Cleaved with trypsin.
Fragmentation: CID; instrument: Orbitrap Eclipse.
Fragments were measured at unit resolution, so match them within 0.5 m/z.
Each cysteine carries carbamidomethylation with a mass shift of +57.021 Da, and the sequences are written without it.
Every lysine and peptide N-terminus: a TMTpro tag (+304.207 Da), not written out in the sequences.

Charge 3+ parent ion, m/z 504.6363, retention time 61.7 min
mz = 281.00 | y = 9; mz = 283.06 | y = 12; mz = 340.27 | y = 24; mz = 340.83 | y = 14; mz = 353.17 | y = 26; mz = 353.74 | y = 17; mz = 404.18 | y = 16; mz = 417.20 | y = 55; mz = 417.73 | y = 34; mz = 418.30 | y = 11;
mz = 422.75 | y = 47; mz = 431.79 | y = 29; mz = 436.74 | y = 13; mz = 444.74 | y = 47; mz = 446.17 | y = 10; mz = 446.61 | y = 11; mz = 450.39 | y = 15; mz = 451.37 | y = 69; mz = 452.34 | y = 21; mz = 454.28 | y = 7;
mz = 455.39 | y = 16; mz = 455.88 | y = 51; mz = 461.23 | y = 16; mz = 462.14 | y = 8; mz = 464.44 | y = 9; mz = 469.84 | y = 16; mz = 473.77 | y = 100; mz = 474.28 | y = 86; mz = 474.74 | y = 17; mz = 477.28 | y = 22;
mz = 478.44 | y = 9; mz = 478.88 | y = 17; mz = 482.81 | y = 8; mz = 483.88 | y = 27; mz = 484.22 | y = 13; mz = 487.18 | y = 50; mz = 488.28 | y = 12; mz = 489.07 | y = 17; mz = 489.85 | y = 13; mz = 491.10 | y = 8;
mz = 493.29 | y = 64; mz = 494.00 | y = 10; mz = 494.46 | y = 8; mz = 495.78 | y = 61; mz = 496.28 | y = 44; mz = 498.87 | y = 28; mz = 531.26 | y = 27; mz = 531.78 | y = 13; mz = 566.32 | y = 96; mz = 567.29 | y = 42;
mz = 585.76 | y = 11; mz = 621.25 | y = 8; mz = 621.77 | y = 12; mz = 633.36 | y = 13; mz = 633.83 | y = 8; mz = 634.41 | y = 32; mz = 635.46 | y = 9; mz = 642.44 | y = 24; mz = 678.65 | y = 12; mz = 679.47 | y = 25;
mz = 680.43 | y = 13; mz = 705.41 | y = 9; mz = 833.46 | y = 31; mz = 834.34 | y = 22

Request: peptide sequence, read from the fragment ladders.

Precursor at m/z 504.6363 and 3+, hence neutral mass 1510.887 Da.

y series, read from the C-terminus, beginning at water plus a proton (19.018):
y1 451.37: +432.35 = K(+304.21)
y2 566.32: +114.95 = D
y3 679.47: +113.15 = L/I
Remainder from the last y ion to MH+: 832.42 = an unassigned stretch

b ladder from the N-terminus, baseline proton = 1.007:
b ion 634.41: +633.40 = an unassigned stretch
b ion 705.41: +71.00 = A
b ion 833.46: +128.05 = Q
Mass difference, last b ion to MH+ minus H2O: 660.42 = an unassigned stretch

Sequence with mass gaps: <gap 633.40>AQLDK. L = Leu or Ile.

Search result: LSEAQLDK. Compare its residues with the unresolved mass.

- [TMTpro]-LSE: calculated 633.366, observed 633.40
Whole peptide: calculated 1510.885 Da, measured 1510.887.

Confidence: very high
Labelled peaks: 353.17 b4²⁺, 417.20 b5²⁺, 451.37 y1, 452.34 y1 13C, 473.77 b6²⁺, 531.26 b7²⁺, 566.32 y2, 567.29 y2 13C, 634.41 b3, 635.46 b3 13C, 679.47 y3, 680.43 y3 13C, 705.41 b4, 833.46 b5